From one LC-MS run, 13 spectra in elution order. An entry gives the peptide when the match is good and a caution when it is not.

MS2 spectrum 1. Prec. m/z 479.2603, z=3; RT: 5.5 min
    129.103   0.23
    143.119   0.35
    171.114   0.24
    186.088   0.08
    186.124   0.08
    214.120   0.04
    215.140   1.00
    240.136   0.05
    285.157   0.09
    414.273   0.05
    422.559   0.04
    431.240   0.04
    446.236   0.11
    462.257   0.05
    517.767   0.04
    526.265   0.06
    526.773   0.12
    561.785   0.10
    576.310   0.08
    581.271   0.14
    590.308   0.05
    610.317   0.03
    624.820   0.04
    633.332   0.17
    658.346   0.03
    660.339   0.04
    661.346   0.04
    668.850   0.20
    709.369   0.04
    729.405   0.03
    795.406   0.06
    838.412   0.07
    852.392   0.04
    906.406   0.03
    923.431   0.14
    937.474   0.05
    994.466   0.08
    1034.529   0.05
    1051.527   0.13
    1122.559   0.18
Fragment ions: 143.119: a_2; 171.114: b_2; 186.088: AN internal; 186.124: NV-CO internal; 214.120: NV internal; 215.140: y_2; 285.157: b_3; 414.273: y_4; 422.559: y_11+++; 446.236: y_12+++; 462.257: y_8++; 517.767: y_9-H2O++; 526.773: y_9++; 576.310: y_10++; 624.820: y_11-NH3++; 633.332: y_11++; 658.346: y_6; 660.339: y_12-NH3++; 668.850: y_12++; 795.406: y_7; 1034.529: y_9-H2O
Possible sequences:
1. VANVEKHEDAKPV (0.99)

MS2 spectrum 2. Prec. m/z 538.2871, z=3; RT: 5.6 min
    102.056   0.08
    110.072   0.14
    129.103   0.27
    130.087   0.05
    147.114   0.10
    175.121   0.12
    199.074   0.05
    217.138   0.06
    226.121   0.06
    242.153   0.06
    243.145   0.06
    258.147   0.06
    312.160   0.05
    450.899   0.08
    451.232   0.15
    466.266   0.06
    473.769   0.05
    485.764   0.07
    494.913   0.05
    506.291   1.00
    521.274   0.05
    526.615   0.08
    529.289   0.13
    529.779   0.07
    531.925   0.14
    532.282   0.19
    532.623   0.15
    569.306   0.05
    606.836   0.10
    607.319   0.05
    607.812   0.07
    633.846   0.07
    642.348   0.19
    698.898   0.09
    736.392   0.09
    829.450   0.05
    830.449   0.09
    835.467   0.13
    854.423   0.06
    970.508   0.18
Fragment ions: 102.056: a_1; 110.072: imm(H); 129.103: y_1-H2O; 130.087: y_1-NH3; 147.114: y_1; 199.074: b_2-H2O; 258.147: y_2-NH3; 312.160: b_3-H2O; 466.266: y_12+++; 485.764: y_8++; 532.282: p-H2O+++; 532.623: p-NH3+++; 606.836: y_10++; 633.846: y_11-NH3++; 642.348: y_11++; 698.898: y_12++; 970.508: y_8
Possible sequences:
1. ESLANKPEKGHFQK (0.90)

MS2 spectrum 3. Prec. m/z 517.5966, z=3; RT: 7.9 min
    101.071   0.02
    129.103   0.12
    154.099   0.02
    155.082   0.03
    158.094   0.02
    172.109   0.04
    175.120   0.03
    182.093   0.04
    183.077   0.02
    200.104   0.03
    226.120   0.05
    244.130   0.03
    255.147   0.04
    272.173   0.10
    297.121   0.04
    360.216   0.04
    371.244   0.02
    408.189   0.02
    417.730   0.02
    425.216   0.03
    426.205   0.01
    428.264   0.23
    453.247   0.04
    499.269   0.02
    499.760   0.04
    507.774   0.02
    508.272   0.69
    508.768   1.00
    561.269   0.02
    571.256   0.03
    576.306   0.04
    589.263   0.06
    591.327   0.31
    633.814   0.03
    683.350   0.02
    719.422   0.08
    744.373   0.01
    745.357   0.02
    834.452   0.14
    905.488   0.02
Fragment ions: 158.094: a_2; 175.120: y_1; 507.774: y_9++; 576.306: y_10++; 633.814: y_11++; 683.350: y_12++
Possible sequences:
1. NAVDHGIESPAERR (0.90)
Another precursor seems to contribute: QADKYGVPR [z=2] - 200.104: b_2; 272.173: y_2; 371.244: y_3; 428.264: y_4; 591.327: y_5; 719.422: y_6; 834.452: y_7; 905.488: y_8

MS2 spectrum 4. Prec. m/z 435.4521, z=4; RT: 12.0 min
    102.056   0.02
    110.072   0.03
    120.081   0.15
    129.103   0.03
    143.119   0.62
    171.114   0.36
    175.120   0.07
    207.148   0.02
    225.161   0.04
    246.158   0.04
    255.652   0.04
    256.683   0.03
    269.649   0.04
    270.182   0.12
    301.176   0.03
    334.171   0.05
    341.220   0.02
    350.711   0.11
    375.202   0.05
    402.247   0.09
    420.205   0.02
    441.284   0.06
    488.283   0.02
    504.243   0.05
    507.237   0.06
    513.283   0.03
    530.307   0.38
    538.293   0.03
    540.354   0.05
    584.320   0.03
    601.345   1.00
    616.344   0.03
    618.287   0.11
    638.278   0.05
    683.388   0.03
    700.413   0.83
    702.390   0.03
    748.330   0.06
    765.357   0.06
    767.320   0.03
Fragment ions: 102.056: imm(E); 110.072: imm(H); 120.081: imm(F); 175.120: y_1
Possible sequences:
1. AEEAHHAEEEGINFR (0.60)
2. anything else (0.40)
Another precursor seems to contribute: AKQIVFNEEAR [z=3] - 246.158: y_2; 441.284: b_4; 504.243: y_4; 540.354: b_5; 618.287: y_5; 765.357: y_6

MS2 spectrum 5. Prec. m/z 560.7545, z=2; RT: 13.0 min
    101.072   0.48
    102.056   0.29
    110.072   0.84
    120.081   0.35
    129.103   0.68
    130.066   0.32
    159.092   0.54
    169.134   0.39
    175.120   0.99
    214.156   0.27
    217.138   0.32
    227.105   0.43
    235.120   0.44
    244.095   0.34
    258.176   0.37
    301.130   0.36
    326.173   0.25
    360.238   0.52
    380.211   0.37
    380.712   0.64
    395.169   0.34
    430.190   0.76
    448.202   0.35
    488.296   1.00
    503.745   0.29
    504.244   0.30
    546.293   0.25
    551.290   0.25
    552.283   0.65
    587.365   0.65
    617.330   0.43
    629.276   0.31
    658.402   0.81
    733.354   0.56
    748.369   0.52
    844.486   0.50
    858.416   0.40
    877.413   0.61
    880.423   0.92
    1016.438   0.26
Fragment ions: 102.056: imm(E); 175.120: y_1; 244.095: b_2; 546.293: y_4; 617.330: y_5; 748.369: y_6; 877.413: y_7
Possible sequences:
1. NEEMAEEIR (0.99)
Another precursor seems to contribute: GAEHPHLAQKPEVWAVQGKR [z=4] - 360.238: y_3; 395.169: b_4; 488.296: y_4; 587.365: y_5; 658.402: y_6; 844.486: y_7

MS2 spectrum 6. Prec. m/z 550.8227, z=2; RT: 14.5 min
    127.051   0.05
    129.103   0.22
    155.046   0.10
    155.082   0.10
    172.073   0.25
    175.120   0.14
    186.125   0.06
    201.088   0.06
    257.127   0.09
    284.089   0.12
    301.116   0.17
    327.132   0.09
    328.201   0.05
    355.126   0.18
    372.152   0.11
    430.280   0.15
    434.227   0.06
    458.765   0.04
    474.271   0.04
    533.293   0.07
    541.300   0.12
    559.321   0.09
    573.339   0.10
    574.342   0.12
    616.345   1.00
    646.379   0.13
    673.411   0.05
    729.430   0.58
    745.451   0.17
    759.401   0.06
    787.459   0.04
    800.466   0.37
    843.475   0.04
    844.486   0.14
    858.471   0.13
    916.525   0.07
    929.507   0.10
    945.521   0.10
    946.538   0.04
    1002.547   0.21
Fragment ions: 129.103: y_1-H2O; 257.127: b_3; 434.227: y_4; 533.293: y_5; 646.379: y_6; 745.451: y_7
Possible sequences:
1. AANVVLVGTEK (0.90)
Another precursor seems to contribute: GNEALGEAAIR [z=2] - 172.073: b_2; 175.120: y_1; 301.116: b_3; 372.152: b_4; 430.280: y_4; 559.321: y_5; 616.345: y_6; 729.430: y_7; 800.466: y_8; 929.507: y_9

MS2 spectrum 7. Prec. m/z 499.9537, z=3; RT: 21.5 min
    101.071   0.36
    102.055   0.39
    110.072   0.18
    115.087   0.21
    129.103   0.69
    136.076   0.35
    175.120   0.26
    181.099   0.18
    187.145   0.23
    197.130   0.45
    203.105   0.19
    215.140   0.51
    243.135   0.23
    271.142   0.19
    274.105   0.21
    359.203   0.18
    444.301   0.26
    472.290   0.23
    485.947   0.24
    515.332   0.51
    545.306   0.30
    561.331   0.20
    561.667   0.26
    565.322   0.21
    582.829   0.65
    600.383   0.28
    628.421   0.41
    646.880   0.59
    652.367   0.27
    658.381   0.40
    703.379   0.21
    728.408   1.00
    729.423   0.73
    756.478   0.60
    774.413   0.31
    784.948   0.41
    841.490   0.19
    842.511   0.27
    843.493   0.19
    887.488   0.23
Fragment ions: 101.071: imm(Q); 102.055: imm(E); 115.087: a_2; 175.120: y_1; 271.142: b_3; 703.379: y_6; 774.413: y_7; 887.488: y_8
Possible sequences:
1. AAQVLQIAAEEAKR (0.90)
Another precursor seems to contribute: LTEPTSGEIIYKGQHLEKLSPR [z=5] - 215.140: b_2; 359.203: y_3; 472.290: y_4; 600.383: y_5; 842.511: y_7

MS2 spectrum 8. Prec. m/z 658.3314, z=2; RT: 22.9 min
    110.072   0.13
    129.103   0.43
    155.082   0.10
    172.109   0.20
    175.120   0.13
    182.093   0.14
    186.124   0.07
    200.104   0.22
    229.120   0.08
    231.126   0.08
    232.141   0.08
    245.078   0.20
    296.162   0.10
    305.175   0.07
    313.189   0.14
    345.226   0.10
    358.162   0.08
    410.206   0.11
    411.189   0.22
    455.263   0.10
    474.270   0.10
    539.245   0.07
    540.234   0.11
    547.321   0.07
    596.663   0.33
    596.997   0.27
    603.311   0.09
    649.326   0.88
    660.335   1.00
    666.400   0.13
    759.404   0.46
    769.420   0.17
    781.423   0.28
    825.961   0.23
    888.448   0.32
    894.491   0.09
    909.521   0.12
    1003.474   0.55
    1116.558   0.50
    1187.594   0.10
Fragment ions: 172.109: a_2; 175.120: y_1; 182.093: b_2-H2O; 200.104: b_2; 229.120: LD internal; 232.141: y_2; 245.078: DE internal; 296.162: b_3-NH3; 313.189: b_3; 345.226: y_3; 358.162: LDE internal; 410.206: b_4-H2O; 411.189: b_4-NH3; 474.270: y_4; 539.245: b_5-H2O; 540.234: b_5-NH3; 603.311: y_5; 649.326: p-H2O++; 660.335: y_6; 759.404: y_7; 888.448: y_8; 1003.474: y_9; 1116.558: y_10; 1187.594: y_11
Possible sequences:
1. QALDEVGEELGR (0.99)

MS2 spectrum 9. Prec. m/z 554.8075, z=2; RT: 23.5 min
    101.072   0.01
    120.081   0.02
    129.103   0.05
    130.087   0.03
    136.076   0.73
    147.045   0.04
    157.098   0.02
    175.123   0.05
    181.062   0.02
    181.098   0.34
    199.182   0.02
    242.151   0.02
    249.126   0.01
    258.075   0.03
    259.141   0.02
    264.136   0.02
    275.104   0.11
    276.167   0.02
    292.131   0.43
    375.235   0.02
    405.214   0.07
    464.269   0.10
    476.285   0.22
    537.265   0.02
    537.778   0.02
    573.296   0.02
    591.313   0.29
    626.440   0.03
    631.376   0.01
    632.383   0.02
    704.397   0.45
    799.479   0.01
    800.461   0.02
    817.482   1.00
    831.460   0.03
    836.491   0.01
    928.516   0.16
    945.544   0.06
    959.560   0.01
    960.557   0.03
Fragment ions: 101.072: imm(Q); 136.076: imm(Y); 242.151: QL internal; 259.141: y_2-NH3; 264.136: a_2; 275.104: b_2-NH3; 276.167: y_2; 292.131: b_2; 375.235: y_3; 405.214: b_3; 464.269: y_8-H2O++; 476.285: y_4; 573.296: y_5-H2O; 591.313: y_5; 704.397: y_6; 800.461: y_7-NH3; 817.482: y_7; 928.516: y_8-NH3; 945.544: y_8
Possible sequences:
1. YQLLDTVTR (0.99)

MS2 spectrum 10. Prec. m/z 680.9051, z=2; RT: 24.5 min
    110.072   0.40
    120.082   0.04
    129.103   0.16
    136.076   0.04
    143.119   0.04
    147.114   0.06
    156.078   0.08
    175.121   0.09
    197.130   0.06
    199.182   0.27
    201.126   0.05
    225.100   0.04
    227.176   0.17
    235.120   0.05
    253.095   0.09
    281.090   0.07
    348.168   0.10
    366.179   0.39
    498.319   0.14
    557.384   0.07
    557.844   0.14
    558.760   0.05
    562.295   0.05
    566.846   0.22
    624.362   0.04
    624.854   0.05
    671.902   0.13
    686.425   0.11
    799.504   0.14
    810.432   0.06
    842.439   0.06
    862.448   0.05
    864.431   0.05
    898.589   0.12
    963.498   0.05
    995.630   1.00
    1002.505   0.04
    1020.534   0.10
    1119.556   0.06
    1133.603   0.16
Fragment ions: 110.072: imm(H); 175.121: y_1; 197.130: PV internal; 201.126: a_2; 225.100: DH-CO internal; 235.120: HP internal; 253.095: DH internal; 348.168: b_3-H2O; 366.179: b_3; 498.319: y_9++; 557.384: y_5; 557.844: y_10-H2O++; 562.295: b_5; 566.846: y_10++; 624.362: y_11++; 671.902: p-H2O++; 686.425: y_6; 799.504: y_7; 898.589: y_8; 995.630: y_9
Possible sequences:
1. IDHPVIEAIVVR (0.99)

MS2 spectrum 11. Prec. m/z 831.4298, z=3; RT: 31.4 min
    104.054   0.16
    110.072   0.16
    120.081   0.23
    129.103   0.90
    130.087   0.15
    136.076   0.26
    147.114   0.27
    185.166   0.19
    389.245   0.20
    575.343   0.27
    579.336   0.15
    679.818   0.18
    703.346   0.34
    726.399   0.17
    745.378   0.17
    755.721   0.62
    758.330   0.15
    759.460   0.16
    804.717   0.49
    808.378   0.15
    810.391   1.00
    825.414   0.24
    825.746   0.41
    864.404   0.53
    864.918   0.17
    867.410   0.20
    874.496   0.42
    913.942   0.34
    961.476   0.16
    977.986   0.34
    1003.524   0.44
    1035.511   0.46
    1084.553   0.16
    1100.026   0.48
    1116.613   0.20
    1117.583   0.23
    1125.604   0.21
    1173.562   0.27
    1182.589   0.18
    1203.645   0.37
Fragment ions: 104.054: imm(M); 129.103: y_1-H2O; 130.087: y_1-NH3; 147.114: y_1; 389.245: y_3; 575.343: y_5; 679.818: b_13-H2O++; 703.346: b_6; 745.378: b_14++; 759.460: y_7; 825.414: p-H2O+++; 825.746: p-NH3+++; 867.410: b_16++; 874.496: y_8; 1003.524: y_9; 1116.613: y_10; 1173.562: b_22++; 1182.589: y_22++; 1203.645: y_11
Possible sequences:
1. KMENTVKQDSGASLEDALSVLEK (0.90)

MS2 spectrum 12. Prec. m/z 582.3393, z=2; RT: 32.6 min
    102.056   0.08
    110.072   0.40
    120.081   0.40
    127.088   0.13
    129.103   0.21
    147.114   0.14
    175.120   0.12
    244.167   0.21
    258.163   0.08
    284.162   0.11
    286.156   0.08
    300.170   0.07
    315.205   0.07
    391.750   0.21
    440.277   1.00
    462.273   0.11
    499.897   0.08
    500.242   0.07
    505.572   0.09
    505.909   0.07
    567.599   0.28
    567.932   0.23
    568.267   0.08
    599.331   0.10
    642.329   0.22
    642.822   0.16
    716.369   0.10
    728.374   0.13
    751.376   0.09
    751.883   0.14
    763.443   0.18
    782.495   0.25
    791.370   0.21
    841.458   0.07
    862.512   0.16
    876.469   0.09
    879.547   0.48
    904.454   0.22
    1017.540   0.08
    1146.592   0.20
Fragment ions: 102.056: imm(E); 120.081: imm(F); 129.103: y_1-H2O; 147.114: y_1; 284.162: b_3-H2O; 763.443: y_6; 862.512: y_7
Possible sequences:
1. STLVNELIFK (0.90)
Another precursor seems to contribute: FDDRVTGLLEHFAPK [z=3] - 244.167: y_2; 315.205: y_3; 462.273: y_4; 599.331: y_5; 728.374: y_6; 791.370: b_7; 841.458: y_7; 904.454: b_8; 1017.540: b_9

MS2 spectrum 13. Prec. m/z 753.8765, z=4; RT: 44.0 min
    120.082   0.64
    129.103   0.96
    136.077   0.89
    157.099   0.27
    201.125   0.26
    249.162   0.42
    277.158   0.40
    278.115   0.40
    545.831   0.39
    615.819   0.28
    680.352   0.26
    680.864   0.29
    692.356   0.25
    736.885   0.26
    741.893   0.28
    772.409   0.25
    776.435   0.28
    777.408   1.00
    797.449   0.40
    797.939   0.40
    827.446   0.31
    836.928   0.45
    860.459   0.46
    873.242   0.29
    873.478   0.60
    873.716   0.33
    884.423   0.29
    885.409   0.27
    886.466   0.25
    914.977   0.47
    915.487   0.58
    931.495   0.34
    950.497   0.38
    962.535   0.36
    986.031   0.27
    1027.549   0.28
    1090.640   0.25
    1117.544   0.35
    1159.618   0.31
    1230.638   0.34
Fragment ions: 615.819: y_13++; 680.352: y_14++; 736.885: y_15++; 772.409: y_16++; 836.928: y_17++; 860.459: y_9; 886.466: y_18++; 914.977: y_19++; 915.487: y_19++ iso1; 931.495: y_10; 950.497: y_20++; 1159.618: y_12; 1230.638: y_13
Possible sequences:
1. SAPGVEATEAEAAGVEALEAEVAGVESAGGKR (0.90)

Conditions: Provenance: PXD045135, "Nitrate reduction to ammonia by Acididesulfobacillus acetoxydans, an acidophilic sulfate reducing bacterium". Species: Acididesulfobacillus acetoxydans. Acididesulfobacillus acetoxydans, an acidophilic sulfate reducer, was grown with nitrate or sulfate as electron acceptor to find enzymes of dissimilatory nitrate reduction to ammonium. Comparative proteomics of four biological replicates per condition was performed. Conditions of this sample: strain: DSM 29876; material: cells; medium: anoxic basal medium with glycerol and yeast extract; time: mid-exponential phase; treatment: nitrate as electron acceptor (20 mM nitrate). The digesting enzyme was trypsin. Instrument: Orbitrap Exploris 480, HCD.